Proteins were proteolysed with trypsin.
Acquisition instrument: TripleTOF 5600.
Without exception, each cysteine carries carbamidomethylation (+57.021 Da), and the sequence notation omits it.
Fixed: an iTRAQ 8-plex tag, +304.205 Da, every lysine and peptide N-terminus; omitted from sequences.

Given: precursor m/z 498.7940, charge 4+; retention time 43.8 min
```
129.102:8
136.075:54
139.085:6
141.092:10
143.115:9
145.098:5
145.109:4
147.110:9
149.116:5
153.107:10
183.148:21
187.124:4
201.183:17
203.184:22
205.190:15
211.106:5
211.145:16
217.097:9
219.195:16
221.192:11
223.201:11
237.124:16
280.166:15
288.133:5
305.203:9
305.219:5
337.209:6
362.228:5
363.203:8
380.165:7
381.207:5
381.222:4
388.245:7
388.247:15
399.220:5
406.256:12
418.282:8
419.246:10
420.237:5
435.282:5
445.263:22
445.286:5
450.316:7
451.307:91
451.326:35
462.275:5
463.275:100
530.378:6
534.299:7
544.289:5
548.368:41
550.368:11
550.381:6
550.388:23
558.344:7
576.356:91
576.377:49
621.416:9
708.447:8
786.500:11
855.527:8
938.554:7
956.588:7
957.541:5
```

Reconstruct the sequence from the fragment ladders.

The precursor appears at m/z 498.7940 with charge 4+; its neutral mass is 1991.147 Da.

In the y series, reading runs from the C-terminus and begins at water plus a proton (19.018):
y1 451.326: +432.308 = K(+304.21)
y2 550.388: +99.062 = V
y3 621.416: +71.028 = A
y4 708.447: +87.031 = S
y5 855.527: +147.080 = F
How far from the last y ion to MH+? 1136.63 = a gap, not read here

With a proton (1.007) as the starting point, the b ladder from the N-terminus reads:
b1 406.256: +405.249 = T with the terminal +304.21
b2 463.275: +57.019 = G
b3 576.356: +113.081 = L/I
b5 786.500: +210.144 = a gap consistent with L/I + P

From b 786.500, y 855.527 and the neutral mass: 351.13 = a gap, not read here

So far the sequence reads TGL<210.144><351.13>FSAVK, with masses in place of the unread parts. Each L may be isoleucine.

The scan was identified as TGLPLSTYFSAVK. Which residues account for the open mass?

Gap 210.144 -> PL (210.137)
Gap 351.13 -> STY (351.143)
The peptide's calculated mass is 1991.155 Da.

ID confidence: firm, 99%
Assignments:
m/z 451.326: y1
m/z 550.388: y2
m/z 621.416: y3
m/z 708.447: y4
m/z 855.527: y5
m/z 406.256: b1
m/z 463.275: b2
m/z 576.356: b3
m/z 786.500: b5
m/z 445.263: b2-H2O
m/z 558.344: b3-H2O
m/z 956.588: b7-H2O
m/z 435.282: a2
m/z 548.368: a3
m/z 399.220: internal PLST
m/z 136.075: immonium Y